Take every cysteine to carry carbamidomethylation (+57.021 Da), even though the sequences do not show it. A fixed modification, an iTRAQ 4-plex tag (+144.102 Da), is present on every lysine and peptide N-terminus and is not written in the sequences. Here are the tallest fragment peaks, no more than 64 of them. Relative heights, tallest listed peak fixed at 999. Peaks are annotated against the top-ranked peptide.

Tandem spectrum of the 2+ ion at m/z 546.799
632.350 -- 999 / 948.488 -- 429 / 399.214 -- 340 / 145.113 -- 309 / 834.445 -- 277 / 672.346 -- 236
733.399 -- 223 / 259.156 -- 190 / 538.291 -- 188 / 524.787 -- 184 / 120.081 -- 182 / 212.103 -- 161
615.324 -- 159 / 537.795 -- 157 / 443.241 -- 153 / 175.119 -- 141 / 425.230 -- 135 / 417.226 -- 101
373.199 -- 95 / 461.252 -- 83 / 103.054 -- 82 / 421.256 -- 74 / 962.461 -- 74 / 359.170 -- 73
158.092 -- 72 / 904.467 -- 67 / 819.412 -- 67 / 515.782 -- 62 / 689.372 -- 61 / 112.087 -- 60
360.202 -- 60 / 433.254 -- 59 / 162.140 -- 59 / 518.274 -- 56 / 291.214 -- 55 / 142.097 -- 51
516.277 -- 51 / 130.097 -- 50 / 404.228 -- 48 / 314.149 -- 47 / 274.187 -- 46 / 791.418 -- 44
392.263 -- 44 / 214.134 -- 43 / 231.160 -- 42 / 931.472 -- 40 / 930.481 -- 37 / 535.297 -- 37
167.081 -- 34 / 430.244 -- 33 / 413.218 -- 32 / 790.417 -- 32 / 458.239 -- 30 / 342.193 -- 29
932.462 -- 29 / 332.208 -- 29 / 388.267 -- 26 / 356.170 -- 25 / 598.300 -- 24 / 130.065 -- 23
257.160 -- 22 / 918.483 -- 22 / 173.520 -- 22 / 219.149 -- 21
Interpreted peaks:
112.087,R-NH3 immonium
120.081,F immonium
158.092,y1-NH3
175.119,y1
212.103,internal PN
231.160,a1
257.160,y2-NH3
259.156,b1
274.187,y2
332.208,a2
342.193,b2-H2O
359.170,internal PNF
360.202,b2
404.228,y3-NH3
421.256,y3
433.254,a3
443.241,b3-H2O
458.239,internal PNFV
461.252,b3
518.274,y4-NH3
535.297,y4
537.795,precursor-H2O^2+
538.291,precursor-NH3^2+
615.324,y5-NH3
632.350,y5
672.346,b5
733.399,y6
791.418,a6
819.412,b6
834.445,y7
918.483,b7
Hits:
1. NTTPNFVR [0.99]
Chemical formula: C45[13C]3H77N14[15N]O14 | Theoretical neutral mass: 1091.5845 Da | Intensity explained: 60% | Cleavages seen: 7 of 7 | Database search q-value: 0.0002 | Organism: Homo sapiens | Neutral mass: 1091.583 Da

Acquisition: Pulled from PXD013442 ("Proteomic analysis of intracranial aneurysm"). The sample was obtained from Homo sapiens. Digestion enzyme: trypsin. The fragmentation method was HCD, and the measurements were made on LTQ Orbitrap.